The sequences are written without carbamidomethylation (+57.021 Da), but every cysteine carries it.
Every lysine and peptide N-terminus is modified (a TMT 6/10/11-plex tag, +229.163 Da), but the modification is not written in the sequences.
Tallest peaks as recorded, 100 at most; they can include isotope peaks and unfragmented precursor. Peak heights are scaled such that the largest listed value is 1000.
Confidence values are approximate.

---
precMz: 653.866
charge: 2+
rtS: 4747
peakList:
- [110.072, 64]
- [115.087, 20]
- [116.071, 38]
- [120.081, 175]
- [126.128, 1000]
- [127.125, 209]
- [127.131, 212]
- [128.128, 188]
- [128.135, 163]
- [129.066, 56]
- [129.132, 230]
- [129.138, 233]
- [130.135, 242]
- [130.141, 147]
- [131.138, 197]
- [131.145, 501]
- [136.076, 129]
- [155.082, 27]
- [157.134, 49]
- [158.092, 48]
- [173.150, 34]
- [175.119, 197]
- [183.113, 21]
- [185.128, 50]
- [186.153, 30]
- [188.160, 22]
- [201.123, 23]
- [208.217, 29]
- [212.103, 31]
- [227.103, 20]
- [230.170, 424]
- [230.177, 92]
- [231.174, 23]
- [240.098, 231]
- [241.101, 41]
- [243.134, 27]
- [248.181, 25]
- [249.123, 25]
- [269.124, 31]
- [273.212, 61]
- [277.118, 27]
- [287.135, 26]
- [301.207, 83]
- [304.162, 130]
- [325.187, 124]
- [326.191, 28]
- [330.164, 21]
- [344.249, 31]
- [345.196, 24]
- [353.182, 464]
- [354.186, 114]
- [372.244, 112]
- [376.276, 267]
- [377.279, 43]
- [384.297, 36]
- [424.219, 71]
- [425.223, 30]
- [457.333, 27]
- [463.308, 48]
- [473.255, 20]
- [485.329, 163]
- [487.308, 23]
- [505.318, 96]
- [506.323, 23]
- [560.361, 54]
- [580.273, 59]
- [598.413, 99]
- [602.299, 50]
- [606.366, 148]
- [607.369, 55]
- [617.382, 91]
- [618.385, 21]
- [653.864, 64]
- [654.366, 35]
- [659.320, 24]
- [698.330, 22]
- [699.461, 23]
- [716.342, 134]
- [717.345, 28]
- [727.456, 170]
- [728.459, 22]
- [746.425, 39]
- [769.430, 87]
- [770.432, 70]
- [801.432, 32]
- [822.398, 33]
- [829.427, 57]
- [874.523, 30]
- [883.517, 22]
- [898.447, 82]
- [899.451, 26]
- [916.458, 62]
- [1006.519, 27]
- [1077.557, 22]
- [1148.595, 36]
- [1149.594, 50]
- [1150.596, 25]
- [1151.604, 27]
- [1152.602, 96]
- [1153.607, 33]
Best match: AALLEFEER
Match confidence: 0.99
Next best: -
Formula: C56[13C]4H96N13[15N]O18; Explained intensity: 58%; From protein: RNA-binding protein 33 (RBM33, Q96EV2); Residues: 254-262; Species: Homo sapiens; Neutral mass: 1305.717 Da; Residues the ladder does not order: none
Fragment annotation: 120.081 = immonium F, 126.128 = tag reporter, 127.125 = tag reporter, 127.131 = tag reporter, 128.128 = tag reporter, 128.135 = tag reporter, 129.132 = tag reporter, 129.138 = tag reporter, 130.135 = tag reporter, 130.141 = tag reporter, 131.138 = tag reporter, 131.145 = tag reporter, 158.092 = y1-NH3, 175.119 = y1, 230.170 = tag ion, 231.174 = tag ion isotope, 273.212 = a1, 287.135 = y2-NH3, 301.207 = b1, 304.162 = y2, 344.249 = a2, 372.244 = b2, 457.333 = a3, 485.329 = b3, 580.273 = y4, 598.413 = b4, 653.864 = p(2+), 654.366 = p(2+) isotope, 699.461 = a5, 727.456 = b5, 728.459 = b5 isotope, 822.398 = y6, 874.523 = b6, 1006.519 = y8

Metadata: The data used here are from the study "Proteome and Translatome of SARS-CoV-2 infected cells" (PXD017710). The sample was obtained from Homo sapiens. The sample: run type: fraction series; material: cells; fraction: 3. Proteolysis was carried out with trypsin. The fragmentation method was HCD, and the measurements were made on Q Exactive HF.